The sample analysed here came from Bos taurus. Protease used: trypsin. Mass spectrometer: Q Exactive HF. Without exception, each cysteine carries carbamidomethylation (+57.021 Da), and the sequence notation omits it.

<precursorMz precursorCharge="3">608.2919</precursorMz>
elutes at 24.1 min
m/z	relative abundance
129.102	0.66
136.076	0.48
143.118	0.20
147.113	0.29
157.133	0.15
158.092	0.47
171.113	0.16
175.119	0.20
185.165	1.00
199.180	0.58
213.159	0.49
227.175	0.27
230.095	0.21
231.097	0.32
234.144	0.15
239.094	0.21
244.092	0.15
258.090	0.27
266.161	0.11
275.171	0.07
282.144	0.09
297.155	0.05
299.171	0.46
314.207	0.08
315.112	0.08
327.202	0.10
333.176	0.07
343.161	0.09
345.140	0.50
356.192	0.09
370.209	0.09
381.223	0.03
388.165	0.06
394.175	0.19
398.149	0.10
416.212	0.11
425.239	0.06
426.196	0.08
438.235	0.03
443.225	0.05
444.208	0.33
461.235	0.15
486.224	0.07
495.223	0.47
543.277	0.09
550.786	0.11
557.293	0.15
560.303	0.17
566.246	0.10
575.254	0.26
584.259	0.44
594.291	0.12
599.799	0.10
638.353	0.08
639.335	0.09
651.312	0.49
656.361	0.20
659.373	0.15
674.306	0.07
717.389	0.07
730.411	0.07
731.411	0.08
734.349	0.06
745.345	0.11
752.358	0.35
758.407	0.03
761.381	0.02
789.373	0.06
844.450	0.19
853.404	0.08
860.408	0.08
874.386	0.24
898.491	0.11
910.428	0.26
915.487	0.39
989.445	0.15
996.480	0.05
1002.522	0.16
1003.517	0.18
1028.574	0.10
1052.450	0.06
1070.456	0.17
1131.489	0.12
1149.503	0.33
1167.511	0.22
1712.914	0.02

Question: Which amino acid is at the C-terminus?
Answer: Lysine, written K.

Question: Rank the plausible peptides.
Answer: IVTENVPCGTTGVTCSK
Estimated probability: 0.99

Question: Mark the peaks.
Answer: 129.102 -> y1-H2O+, 147.113 -> y1+, 185.165 -> a2+, 213.159 -> b2+, 234.144 -> y2+, 314.207 -> b3+, 315.112 -> int. PCG, 343.161 -> int. ENV, 345.140 -> int. TEN, 394.175 -> y3+, 425.239 -> b4-H2O+, 444.208 -> int. VTEN, 495.223 -> y4+, 557.293 -> b5+, 575.254 -> y11-H2O++, 584.259 -> y11++, 594.291 -> y5+, 638.353 -> b6-H2O+, 639.335 -> b6-NH3+, 651.312 -> y6+, 656.361 -> b6+, 734.349 -> y7-H2O+, 752.358 -> y7+, 853.404 -> y8+, 910.428 -> y9+, 1052.450 -> y10-H2O+, 1070.456 -> y10+, 1149.503 -> y11-H2O+, 1167.511 -> y11+

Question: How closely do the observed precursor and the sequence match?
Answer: The error is -3.4 ppm, given a calculated m/z of 608.2940.

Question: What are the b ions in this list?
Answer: b2, b3, b5 and b6.

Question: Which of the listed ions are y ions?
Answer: y1, y2, y3, y4, y5, y6, y7, y8, y9, y10 and y11.

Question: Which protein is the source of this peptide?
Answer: Mucin-5B (MUC5B, F2FB42), residues 760 to 776.